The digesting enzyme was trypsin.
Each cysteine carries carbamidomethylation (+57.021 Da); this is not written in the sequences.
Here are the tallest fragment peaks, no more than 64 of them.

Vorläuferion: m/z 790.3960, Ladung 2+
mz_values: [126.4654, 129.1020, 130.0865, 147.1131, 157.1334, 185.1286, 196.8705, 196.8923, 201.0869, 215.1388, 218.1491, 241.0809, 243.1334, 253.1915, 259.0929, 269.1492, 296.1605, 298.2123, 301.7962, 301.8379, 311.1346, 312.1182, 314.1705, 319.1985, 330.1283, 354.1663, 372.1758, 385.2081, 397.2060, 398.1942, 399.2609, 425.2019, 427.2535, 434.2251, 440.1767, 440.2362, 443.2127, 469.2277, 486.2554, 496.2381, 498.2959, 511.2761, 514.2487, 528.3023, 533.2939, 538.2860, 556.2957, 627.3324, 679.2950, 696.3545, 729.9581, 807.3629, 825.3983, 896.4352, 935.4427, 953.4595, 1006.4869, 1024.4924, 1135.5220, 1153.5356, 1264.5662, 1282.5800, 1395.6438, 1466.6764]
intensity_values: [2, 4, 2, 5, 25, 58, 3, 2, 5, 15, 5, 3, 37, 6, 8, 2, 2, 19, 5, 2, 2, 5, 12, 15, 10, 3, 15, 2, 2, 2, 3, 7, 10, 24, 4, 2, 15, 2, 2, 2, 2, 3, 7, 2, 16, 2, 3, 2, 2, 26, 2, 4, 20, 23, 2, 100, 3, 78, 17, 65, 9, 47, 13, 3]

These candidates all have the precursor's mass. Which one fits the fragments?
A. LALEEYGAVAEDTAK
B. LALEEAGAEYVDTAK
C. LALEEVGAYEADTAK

The peptide is LALEEAGAEYVDTAK (B). Matched ions (b and y): 13 for A, 19 for B and 13 for C.

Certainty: firm
Peak labels:
| m/z | ion |
|---|---|
| 129.10 | y(1)-H2O |
| 130.09 | y(1)-NH3 |
| 147.11 | y(1) |
| 157.13 | a(2) |
| 185.13 | b(2) |
| 201.09 | int EA |
| 215.14 | int LE-CO |
| 218.15 | y(2) |
| 241.08 | int EE-H2O |
| 243.13 | int LE |
| 259.09 | int EE |
| 296.16 | int ALE-H2O |
| 298.21 | b(3) |
| 312.12 | int EEA-H2O |
| 314.17 | int ALE |
| 319.20 | y(3) |
| 330.13 | int EEA |
| 354.17 | int LEE-H2O |
| 372.18 | int LEE |
| 399.26 | a(4) |
| 427.25 | b(4) |
| 434.23 | y(4) |
| 443.21 | int ALEE |
| 528.30 | a(5) |
| 533.29 | y(5) |
| 538.29 | b(5)-H2O |
| 556.30 | b(5) |
| 627.33 | b(6) |
| 696.35 | y(6) |
| 825.40 | y(7) |
| 896.44 | y(8) |
| 935.44 | y(9)-H2O |
| 953.46 | y(9) |
| 1006.49 | y(10)-H2O |
| 1024.49 | y(10) |
| 1135.52 | y(11)-H2O |
| 1153.54 | y(11) |
| 1264.57 | y(12)-H2O |
| 1282.58 | y(12) |
| 1395.64 | y(13) |
| 1466.68 | y(14) |